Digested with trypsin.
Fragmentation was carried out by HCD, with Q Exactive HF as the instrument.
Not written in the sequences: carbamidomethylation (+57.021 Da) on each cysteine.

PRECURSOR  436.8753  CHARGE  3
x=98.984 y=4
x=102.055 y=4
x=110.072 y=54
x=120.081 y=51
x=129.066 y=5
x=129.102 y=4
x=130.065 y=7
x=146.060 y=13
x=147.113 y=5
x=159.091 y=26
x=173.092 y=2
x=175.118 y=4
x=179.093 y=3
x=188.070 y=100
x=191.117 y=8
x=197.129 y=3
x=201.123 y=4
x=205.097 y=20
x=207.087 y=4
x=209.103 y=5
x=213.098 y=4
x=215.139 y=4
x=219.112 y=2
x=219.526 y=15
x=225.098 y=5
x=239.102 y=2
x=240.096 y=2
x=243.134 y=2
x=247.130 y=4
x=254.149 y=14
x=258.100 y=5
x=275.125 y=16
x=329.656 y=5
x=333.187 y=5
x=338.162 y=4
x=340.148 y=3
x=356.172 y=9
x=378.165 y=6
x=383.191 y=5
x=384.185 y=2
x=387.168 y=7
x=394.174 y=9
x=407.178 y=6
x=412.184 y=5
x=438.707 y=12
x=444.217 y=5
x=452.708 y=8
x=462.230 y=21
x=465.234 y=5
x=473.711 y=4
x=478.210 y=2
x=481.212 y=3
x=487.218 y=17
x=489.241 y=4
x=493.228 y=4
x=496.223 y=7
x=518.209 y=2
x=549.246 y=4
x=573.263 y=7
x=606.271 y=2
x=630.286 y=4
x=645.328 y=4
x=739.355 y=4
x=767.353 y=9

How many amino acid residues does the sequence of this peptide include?
Number of residues: 10.

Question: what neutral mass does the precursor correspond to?
1307.604 Da [(m/z − 1.00728) × 3].

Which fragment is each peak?
205.10 is y(1); 219.11 is b(2); 356.17 is b(3); 493.23 is b(4); 630.29 is b(5); 767.35 is b(6); 384.19 is b(6)++; 452.71 is b(7)++; 496.22 is b(8)++; 338.16 is b(3)-H2O; 487.22 is b(8)-H2O++; 191.12 is a(2); 465.23 is a(4); 739.36 is a(6); 412.18 is internal HHH; 549.25 is internal HHHH; 110.07 is H immonium; 120.08 is F immonium; 159.09 is W immonium

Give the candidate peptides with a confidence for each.
FAHHHHHSLW, 99%

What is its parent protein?
Uncharacterized protein, isoform A (Dmel\CG13048, Q9VV17), residues 197 to 206.

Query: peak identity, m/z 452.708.
What appears at m/z 452.708 is b(7)++, namely the first 7 residues (FAHHHHH), charge 2+.